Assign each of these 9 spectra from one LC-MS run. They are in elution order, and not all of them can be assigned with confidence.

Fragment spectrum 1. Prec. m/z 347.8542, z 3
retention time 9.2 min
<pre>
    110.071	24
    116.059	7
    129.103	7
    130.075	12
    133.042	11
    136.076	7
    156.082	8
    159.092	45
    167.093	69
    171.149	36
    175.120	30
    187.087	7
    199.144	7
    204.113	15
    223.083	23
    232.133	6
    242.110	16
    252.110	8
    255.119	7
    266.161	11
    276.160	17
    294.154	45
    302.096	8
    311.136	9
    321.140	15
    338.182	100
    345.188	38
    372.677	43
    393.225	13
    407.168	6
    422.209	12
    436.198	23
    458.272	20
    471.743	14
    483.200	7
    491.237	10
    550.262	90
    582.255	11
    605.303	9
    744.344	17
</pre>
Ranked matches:
  VVVH(+57.02)PDYR (0.75)
Peak annotations:
110.071,immonium H
136.076,immonium Y
171.149,a2
175.120,y1
199.144,b2
266.161,int VH(+57.02)-CO
294.154,int VH(+57.02)
338.182,y2
372.677,y5++
393.225,int VVH(+57.02)
407.168,int H(+57.02)PD
422.209,y6++
471.743,y7++
550.262,y4
744.344,y5

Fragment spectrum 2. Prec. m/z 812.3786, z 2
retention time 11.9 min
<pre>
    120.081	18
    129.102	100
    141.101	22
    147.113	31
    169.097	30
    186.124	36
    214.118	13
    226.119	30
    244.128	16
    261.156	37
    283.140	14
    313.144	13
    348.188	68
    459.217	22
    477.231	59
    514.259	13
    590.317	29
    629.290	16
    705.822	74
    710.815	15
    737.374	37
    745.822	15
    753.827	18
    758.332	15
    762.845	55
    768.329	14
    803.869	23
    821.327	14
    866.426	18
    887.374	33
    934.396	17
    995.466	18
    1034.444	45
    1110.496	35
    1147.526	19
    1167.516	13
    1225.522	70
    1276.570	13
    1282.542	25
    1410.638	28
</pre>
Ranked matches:
  VNK(+57.02)DDEEFIESNK (0.70)
  VNKD(+57.02)DEEFIESNK (0.05)
Peak annotations (best match):
120.081,immonium F
129.102,y1-H2O
147.113,y1
186.124,a2
214.118,b2
244.128,y2-NH3
261.156,y2
348.188,y3
459.217,y4-H2O
477.231,y4
514.259,b4
590.317,y5
629.290,b5
705.822,y11++
758.332,b6
762.845,y12++
803.869,precursor-NH3++
866.426,y7
887.374,b7
995.466,y8
1034.444,b8
1110.496,y9
1147.526,b9
1225.522,y10
1276.570,b10
1410.638,y11

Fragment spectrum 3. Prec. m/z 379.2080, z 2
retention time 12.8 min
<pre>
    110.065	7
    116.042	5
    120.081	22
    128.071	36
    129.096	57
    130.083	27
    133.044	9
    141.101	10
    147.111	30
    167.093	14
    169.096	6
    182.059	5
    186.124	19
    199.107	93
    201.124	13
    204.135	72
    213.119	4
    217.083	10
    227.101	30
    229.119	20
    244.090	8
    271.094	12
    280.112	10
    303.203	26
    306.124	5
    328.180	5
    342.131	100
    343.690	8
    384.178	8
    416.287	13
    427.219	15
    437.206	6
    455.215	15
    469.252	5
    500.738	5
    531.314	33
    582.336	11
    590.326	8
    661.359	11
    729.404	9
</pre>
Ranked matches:
  (+26.02)-AEDLVGK (0.90)
Peak annotations:
147.111,y1
186.124,y2-H2O
199.107,a2
201.124,int DL-CO
204.135,y2
227.101,b2
229.119,int DL
303.203,y3
342.131,b3
416.287,y4
427.219,a4
437.206,b4-H2O
455.215,b4
531.314,y5

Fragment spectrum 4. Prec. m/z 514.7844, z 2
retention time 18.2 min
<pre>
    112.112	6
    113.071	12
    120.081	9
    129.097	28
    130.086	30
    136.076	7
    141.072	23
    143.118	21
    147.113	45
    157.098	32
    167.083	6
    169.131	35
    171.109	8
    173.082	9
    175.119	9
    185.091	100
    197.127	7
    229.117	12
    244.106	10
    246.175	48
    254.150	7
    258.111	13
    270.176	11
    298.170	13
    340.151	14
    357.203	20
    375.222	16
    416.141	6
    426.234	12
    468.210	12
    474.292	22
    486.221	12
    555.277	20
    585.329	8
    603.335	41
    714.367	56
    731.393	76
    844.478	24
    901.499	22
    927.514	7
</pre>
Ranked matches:
  (+26.02)-TGLQEVEVK (0.90)
Peak annotations:
130.086,y1-NH3
147.113,y1
157.098,a2
167.083,b2-H2O
185.091,b2
229.117,int EV
375.222,y3
426.234,b4
474.292,y4
486.221,int QEVE
555.277,b5
585.329,y5-H2O
603.335,y5
714.367,y6-NH3
731.393,y6
844.478,y7
901.499,y8

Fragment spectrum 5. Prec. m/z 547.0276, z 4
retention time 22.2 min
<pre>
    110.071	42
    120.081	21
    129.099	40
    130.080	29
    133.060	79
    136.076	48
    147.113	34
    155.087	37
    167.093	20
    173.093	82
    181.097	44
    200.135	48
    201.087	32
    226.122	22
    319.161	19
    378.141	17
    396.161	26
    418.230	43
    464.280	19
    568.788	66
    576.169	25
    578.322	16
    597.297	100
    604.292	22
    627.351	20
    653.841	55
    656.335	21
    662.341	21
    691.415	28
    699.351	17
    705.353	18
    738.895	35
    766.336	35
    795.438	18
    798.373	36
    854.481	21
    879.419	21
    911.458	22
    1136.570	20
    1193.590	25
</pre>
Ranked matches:
  AEEEHLGILGPQLH(+57.02)ADVGDK (0.90)
Peak annotations:
110.071,immonium H
147.113,y1
173.093,a2
201.087,b2
319.161,y3
418.230,y4
568.788,y10++
597.297,y11++
604.292,y6
653.841,y12++
662.341,y18+++
705.353,y19+++
738.895,y14++
766.336,b7
795.438,y15++
798.373,y7
879.419,b8
911.458,y8
1136.570,y10
1193.590,y11

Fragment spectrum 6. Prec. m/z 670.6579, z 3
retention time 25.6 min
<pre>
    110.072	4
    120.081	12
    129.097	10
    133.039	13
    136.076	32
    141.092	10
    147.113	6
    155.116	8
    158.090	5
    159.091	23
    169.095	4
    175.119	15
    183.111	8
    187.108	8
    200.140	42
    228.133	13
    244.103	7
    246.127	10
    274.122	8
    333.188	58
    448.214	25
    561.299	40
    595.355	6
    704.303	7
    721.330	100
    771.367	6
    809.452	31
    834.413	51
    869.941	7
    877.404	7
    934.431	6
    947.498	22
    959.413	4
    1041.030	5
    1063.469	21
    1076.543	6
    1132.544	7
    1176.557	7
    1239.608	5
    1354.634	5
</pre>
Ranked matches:
  NLNEK(+57.02)DYELLC(+57.02)LDGTR (0.50)
  NLNE(+57.02)KDYELLC(+57.02)LDGTR (0.15)
Peak annotations (best match):
136.076,immonium Y
158.090,y1-NH3
175.119,y1
200.140,a2
228.133,b2
246.127,int LC(+57.02)-CO
274.122,int LC(+57.02)
333.188,y3
448.214,y4
561.299,y5
704.303,y6-NH3
721.330,y6
771.367,b6
834.413,y7
934.431,b7
947.498,y8
1063.469,b8
1076.543,y9
1176.557,b9
1239.608,y10
1354.634,y11

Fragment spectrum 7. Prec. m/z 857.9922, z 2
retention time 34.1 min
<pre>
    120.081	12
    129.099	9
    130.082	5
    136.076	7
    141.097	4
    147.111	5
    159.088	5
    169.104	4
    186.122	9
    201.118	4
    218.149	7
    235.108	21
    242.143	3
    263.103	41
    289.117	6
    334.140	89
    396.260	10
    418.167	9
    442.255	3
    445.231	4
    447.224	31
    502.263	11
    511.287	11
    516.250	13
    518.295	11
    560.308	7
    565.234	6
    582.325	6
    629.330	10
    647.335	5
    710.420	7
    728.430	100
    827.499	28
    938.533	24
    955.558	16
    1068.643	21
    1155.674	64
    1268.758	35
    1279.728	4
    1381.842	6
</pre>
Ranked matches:
  DFALLSLQVPLK(+57.02)DAK (0.60)
  DFALLSLQVPLKD(+57.02)AK (0.15)
Peak annotations (best match):
120.081,immonium F
147.111,y1
218.149,y2
235.108,a2
263.103,b2
334.140,b3
396.260,int PLK(+57.02)
447.224,b4
511.287,int PLK(+57.02)D
518.295,y4
560.308,b5
582.325,int PLK(+57.02)DA
629.330,b6-H2O
647.335,b6
710.420,y6-H2O
728.430,y6
827.499,y7
938.533,y8-NH3
955.558,y8
1068.643,y9
1155.674,y10
1268.758,y11
1381.842,y12

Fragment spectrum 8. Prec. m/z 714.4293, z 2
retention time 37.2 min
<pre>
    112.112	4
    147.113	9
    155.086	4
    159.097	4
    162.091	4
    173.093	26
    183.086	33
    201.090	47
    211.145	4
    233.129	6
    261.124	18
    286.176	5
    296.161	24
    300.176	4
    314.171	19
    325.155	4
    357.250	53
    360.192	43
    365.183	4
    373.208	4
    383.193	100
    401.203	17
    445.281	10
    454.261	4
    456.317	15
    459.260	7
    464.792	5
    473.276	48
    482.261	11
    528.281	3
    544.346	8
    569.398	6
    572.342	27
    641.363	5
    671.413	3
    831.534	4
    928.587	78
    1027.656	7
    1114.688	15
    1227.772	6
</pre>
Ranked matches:
  (+26.02)-SSLSVPYVIVPLK (0.80)
Peak annotations:
147.113,y1
173.093,a2
201.090,b2
211.145,int PL
233.129,int PY-CO
261.124,int PY
286.176,a3
296.161,b3-H2O
314.171,b3
357.250,y3
360.192,int VPY
373.208,a4
383.193,b4-H2O
401.203,b4
456.317,y4
459.260,int VPYV
464.792,y8++
473.276,int PYVI
482.261,b5-H2O
569.398,y5
572.342,int PYVIV
831.534,y7
928.587,y8
1027.656,y9
1114.688,y10
1227.772,y11

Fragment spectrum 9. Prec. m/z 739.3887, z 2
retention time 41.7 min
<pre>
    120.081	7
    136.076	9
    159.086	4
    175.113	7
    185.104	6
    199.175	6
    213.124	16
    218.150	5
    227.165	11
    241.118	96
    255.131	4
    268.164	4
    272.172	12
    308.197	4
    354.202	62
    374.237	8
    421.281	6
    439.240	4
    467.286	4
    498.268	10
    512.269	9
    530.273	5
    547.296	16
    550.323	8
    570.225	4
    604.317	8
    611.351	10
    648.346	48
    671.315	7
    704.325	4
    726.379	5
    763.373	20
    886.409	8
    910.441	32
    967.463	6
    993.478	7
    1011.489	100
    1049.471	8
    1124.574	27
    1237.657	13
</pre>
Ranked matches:
  (+26.02)-VDLITFDTPFAGR (0.85)
Peak annotations:
120.081,immonium F
213.124,a2
241.118,b2
354.202,b3
467.286,b4
530.273,y5-NH3
547.296,y5
550.323,b5-H2O
648.346,y6
763.373,y7
910.441,y8
993.478,y9-H2O
1011.489,y9
1124.574,y10
1237.657,y11

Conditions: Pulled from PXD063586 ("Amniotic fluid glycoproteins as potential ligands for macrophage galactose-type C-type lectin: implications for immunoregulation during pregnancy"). Material from Homo sapiens was analysed. Recorded for this sample: material: amniotic fluid. enzyme=trypsin. Measurements were performed with Orbitrap Exploris 480 as the instrument.